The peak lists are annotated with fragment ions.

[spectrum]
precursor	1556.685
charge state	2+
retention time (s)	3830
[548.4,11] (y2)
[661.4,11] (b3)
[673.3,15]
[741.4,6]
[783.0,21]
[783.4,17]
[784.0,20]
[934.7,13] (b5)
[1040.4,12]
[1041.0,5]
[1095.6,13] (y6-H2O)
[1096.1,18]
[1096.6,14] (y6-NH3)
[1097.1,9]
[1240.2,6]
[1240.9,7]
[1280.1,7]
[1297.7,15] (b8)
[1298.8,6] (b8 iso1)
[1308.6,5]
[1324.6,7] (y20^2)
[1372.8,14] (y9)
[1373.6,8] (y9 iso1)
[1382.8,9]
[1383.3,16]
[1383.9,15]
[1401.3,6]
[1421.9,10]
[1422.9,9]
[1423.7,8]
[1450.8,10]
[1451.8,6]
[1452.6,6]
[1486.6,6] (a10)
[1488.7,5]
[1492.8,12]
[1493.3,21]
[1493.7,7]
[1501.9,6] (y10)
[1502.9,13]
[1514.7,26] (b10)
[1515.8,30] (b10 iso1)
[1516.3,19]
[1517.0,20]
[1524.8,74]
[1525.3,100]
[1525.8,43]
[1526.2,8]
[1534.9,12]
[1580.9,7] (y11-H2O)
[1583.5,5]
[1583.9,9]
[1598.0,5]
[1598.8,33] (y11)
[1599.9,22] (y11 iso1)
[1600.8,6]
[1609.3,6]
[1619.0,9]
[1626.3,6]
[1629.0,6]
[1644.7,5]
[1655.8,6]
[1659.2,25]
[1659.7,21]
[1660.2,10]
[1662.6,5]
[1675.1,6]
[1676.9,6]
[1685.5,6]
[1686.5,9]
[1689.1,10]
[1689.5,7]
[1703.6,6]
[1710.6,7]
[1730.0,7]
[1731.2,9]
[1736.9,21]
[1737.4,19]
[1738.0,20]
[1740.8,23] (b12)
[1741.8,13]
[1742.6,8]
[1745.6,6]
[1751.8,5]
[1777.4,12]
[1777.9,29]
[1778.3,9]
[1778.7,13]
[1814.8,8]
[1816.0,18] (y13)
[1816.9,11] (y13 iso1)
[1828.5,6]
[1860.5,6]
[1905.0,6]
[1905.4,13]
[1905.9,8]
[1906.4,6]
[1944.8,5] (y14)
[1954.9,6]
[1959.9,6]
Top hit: (tmtpro)-C(cam)PVC(cam)LSM(ox)EGC(cam)PEGTTEEM(ox)C(cam)PK(tmtpro) (prob. 0.90)
Elemental formula: C113[13C]14H208N28[15N]4O45S6
Calculated monoisotopic mass: 3111.3647 Da
Matched intensity: 23%
Backbone bonds with an ion: 9 of 20
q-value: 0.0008
Measured neutral mass: 3111.355 Da
Order not fixed by the main ion series: P2-V3, C4-L5, S6-M7, G9-C10, G13-C19, P20-K21

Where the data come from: The sample was taken from Macaca mulatta. Adult male rhesus macaques consumed daily THC edibles with stepwise dose increases, then stopped THC; each animal served as its own control. Seminal fluid was sampled before THC, at moderate and heavy THC doses, and after discontinuation, and compared by TMT quantitative proteomics. Sample details: run type: fraction series; material: seminal fluid; mixed conditions: pre-THC, moderate THC, heavy THC and post-discontinuation samples plus pooled reference. Proteolysis was carried out with trypsin. The instrument in this experiment was Orbitrap Fusion. Fragment tolerance: 0.5 m/z.